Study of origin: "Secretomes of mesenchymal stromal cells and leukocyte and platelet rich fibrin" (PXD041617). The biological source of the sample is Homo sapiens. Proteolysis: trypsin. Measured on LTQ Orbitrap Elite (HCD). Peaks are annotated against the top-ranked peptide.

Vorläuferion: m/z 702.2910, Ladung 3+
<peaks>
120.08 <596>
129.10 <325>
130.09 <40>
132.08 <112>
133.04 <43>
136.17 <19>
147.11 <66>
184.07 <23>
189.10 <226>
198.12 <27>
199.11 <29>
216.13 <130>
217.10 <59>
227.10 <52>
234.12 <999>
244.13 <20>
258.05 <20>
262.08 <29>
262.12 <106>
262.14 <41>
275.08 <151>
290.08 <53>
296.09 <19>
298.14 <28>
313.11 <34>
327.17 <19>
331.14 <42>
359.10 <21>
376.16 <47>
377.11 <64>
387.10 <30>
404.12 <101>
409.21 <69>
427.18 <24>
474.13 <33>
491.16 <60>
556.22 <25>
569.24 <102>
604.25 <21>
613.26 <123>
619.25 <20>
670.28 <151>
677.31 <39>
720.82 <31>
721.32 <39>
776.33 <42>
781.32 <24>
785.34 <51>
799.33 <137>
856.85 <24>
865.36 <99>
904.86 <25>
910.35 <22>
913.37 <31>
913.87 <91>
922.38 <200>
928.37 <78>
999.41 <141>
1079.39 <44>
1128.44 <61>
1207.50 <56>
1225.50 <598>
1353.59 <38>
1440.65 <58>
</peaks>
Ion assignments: 147.11 (y1) | 262.14 (y2) | 409.21 (y3) | 569.24 (y4) | 670.28 (y5) | 799.33 (y6) | 928.37 (y7) | 999.41 (y8) | 1128.44 (y9) | 1225.50 (y10) | 613.26 (y10^2) | 1353.59 (y11) | 677.31 (y11^2) | 1440.65 (y12) | 720.82 (y12^2) | 785.34 (y13^2) | 865.36 (y14^2) | 262.12 (b2) | 376.16 (b3) | 922.38 (b15^2) | 129.10 (y1-H2O) | 130.09 (y1-NH3) | 244.13 (y2-H2O) | 781.32 (y6-H2O) | 910.35 (y7-H2O) | 556.22 (y9-NH3^2) | 1207.50 (y10-H2O) | 604.25 (y10-H2O^2) | 776.33 (y13-H2O^2) | 856.85 (y14-NH3^2) | 913.37 (b15-H2O^2) | 913.87 (b15-NH3^2) | 234.12 (a2) | 198.12 (int SK-H2O) | 199.11 (int PE-CO) | 216.13 (int SK) | 227.10 (int PE) | 262.08 (int TC[Carbamidomethyl]) | 275.08 (int NC[Carbamidomethyl]) | 290.08 (int C[Carbamidomethyl]E) | 298.14 (int PEA) | 359.10 (int C[Carbamidomethyl]ES-H2O) | 377.11 (int C[Carbamidomethyl]ES) | 404.12 (int NC[Carbamidomethyl]E) | 427.18 (int PEAE) | 491.16 (int NC[Carbamidomethyl]ES) | 120.08 (F immonium) | 133.04 (C(cam) immonium) | 721.32 (y12^2 M+1)
Best hit: [Carbamidomethyl]-GFNC[Carbamidomethyl]ESKPEAEETC[Carbamidomethyl]FDK (70%); something unlisted (30%)
Measured neutral mass: 2103.851 Da